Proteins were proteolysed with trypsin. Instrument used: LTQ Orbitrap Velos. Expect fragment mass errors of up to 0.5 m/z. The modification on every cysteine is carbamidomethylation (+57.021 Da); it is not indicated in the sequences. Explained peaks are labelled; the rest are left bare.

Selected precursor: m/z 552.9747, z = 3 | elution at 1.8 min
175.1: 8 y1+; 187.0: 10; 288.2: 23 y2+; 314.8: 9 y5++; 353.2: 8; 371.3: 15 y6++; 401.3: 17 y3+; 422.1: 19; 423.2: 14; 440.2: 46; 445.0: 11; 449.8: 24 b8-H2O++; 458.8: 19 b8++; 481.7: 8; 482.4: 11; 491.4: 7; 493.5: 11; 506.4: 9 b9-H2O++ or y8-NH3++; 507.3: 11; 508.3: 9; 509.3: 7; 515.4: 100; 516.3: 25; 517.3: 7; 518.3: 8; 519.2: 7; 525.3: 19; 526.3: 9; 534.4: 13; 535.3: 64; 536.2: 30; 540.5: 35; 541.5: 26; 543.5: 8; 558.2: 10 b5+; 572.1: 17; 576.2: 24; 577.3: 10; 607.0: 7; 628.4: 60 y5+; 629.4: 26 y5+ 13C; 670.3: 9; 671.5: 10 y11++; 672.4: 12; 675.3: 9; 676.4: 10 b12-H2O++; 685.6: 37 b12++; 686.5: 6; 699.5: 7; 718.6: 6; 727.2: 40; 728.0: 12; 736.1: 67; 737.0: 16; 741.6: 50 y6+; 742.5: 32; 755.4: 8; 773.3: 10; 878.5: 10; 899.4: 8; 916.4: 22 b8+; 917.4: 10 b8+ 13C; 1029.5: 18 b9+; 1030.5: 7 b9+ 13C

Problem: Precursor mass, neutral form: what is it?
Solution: Mass (neutral) 1655.902 Da, computed as (m/z − 1.00728) × 3.

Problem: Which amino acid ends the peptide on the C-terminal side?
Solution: Arginine, i.e. R.

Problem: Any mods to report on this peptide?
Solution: No modifications to list.

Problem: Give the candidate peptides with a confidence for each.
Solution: DEAIEARMINLLIR
Confidence: highly likely, 85%